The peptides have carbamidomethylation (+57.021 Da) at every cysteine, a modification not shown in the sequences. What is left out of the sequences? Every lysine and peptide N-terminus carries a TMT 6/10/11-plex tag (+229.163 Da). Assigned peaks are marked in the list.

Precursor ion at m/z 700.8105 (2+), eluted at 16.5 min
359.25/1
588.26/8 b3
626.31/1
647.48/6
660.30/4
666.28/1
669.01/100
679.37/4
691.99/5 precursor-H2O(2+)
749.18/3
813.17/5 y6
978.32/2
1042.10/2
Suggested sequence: ENDCM[Oxidation]FPSR
ID confidence: highly likely, 90%
Elemental formula: C54[13C]4H90N15[15N]O20S2 | Calculated mass: 1399.6063 Da | Matched intensity: 13% | Bond coverage: 1 of 8 | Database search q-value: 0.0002 | Measured neutral mass: 1399.606 Da | Residues whose order the peaks leave open: E1-D3, C4-R9

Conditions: Biological source: Homo sapiens. Conditions of this sample: run type: fraction series; material: hiPSC-derived pancreatic endocrine cells and adult pancreatic islets (mixed in TMT pool); extract: basic pH reversed-phase peptide fraction. The peptides result from digestion with trypsin. Recorded with CID fragmentation (instrument: Orbitrap Fusion). The fragment scans are low resolution (about ±0.5 m/z).